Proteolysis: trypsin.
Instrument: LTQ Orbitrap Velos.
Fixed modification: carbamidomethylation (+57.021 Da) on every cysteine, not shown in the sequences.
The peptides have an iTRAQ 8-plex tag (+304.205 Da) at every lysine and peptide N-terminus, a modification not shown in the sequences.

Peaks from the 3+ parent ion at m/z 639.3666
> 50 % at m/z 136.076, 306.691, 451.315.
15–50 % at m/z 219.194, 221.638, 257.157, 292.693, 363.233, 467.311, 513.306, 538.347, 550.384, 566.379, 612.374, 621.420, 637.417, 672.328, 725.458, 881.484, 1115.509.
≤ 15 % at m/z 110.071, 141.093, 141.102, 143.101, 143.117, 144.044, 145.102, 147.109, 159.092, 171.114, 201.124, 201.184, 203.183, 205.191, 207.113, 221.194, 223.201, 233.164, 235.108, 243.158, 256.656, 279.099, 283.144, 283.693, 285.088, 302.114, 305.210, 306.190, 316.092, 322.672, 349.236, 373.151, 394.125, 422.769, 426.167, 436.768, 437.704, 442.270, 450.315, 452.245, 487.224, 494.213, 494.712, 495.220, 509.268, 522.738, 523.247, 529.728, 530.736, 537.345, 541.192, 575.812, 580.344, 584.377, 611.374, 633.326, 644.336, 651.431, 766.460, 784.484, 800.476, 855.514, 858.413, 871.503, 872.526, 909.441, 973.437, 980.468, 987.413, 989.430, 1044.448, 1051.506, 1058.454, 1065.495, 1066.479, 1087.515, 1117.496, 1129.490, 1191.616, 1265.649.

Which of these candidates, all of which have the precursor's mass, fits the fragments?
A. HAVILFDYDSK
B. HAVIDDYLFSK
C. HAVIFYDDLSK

HAVIFYDDLSK, listed as C. The matched b and y ions number 11 for A, 11 for B and 19 for C.

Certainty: 99%
Ion assignments:
immonium H 110.07
immonium Y 136.08
AV-CO internal 143.12
AV internal 171.11
LS internal 201.12
b1++ 221.64
b2++ 257.16
YD internal 279.10
cleaved tag 305.21
b3++ 306.69
b4++ 363.23
YDD internal 394.13
FYD internal 426.17
b5++ 436.77
b1 442.27
y1 451.32
b2 513.31
y2 538.35
FYDD internal 541.19
b7++ 575.81
a3 584.38
b3 612.37
b8++ 633.33
y8-NH3++ 644.34
y3 651.43
b4 725.46
y4 766.46
b5 872.53
y5 881.48
y7 1191.62
b8 1265.65